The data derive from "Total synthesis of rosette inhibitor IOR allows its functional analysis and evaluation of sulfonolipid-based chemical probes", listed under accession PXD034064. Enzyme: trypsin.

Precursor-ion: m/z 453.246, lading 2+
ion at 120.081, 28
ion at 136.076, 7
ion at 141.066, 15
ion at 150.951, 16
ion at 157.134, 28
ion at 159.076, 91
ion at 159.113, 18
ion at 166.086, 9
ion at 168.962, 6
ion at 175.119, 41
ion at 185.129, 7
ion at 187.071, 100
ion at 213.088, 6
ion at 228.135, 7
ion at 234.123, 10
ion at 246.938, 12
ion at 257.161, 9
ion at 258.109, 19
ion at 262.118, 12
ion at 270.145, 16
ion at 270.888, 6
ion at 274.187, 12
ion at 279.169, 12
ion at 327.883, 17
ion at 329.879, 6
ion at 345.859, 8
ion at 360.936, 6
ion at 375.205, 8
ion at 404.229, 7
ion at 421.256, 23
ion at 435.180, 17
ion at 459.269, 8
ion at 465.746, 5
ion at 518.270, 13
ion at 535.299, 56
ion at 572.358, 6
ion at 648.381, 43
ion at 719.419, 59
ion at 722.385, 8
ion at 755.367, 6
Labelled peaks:
- 175.119: y1 +R
- 274.187: y2 +V
- 421.256: y3 +F
- 535.299: y4 +N
- 648.381: y5 +L
- 719.419: y6 +A
- 187.071: b2 +DA
- 258.109: b3 +A
- 257.161: y2-17
- 404.229: y3-17
- 518.270: y4-17
- 159.076: a2
- 157.134: int AL-28
- 185.129: int AL
- 228.135: int LN
- 234.123: int NF-28
- 262.118: int NF
- 375.205: int LNF
- 120.081: immonium F
Putative peptide: DAALNFVR - secure, 99%
Formula: C40H64N12O12
Bond coverage: 6 of 7
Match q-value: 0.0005
Source protein: COMM domain-containing protein 4 (PTSG_11967, F2U487)
Residues: 811-818
Taxon: Salpingoeca rosetta
Measured neutral mass: 904.477 Da